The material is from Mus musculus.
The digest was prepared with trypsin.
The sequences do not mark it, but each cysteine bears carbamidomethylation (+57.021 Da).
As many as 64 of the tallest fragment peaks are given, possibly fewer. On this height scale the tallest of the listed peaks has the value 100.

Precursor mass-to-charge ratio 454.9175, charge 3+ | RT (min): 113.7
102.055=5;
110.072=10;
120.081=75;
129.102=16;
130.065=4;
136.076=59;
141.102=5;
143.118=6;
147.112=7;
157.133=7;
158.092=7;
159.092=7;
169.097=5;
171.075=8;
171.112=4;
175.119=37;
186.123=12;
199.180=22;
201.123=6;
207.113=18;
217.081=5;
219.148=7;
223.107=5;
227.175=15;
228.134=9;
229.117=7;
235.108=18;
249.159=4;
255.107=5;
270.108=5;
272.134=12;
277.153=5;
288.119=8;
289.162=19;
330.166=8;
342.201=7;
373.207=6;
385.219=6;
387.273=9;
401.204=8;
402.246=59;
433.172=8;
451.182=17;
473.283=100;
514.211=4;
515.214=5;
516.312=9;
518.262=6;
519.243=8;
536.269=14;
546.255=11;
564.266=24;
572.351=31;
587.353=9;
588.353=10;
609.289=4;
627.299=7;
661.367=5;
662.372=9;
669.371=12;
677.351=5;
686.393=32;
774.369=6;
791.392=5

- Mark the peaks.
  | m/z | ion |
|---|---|
| 175.119 | y1 |
| 289.162 | y2 |
| 402.246 | y3 |
| 473.283 | y4 |
| 572.351 | y5 |
| 686.393 | y6 |
| 235.108 | b2 |
| 451.182 | b4 |
| 564.266 | b5 |
| 677.351 | b6 |
| 791.392 | b7 |
| 158.092 | y1-17 |
| 272.134 | y2-17 |
| 385.219 | y3-17 |
| 669.371 | y6-17 |
| 433.172 | b4-18 |
| 546.255 | b5-18 |
| 774.369 | b7-17 |
| 207.113 | a2 |
| 536.269 | a5 |
| 143.118 | int. VA-28 |
| 171.112 | int. VA |
| 199.180 | int. LL-28 |
| 201.123 | int. DL-28 |
| 217.081 | int. TD |
| 227.175 | int. LL |
| 228.134 | int. LN |
| 229.117 | int. DL |
| 270.108 | int. ATD-18 |
| 288.119 | int. ATD |
| 330.166 | int. TDL |
| 342.201 | int. DLL |
| 401.204 | int. ATDL |
| 136.076 | imm Y |

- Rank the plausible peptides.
  YATDLLNVALNR
Reliability: near certain, 99%
Also possible: none found

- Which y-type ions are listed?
  y1, y2, y3, y4, y5 and y6.

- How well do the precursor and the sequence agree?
  Theoretical m/z 454.9174; mass error +0.3 ppm.

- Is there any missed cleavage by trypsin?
  None.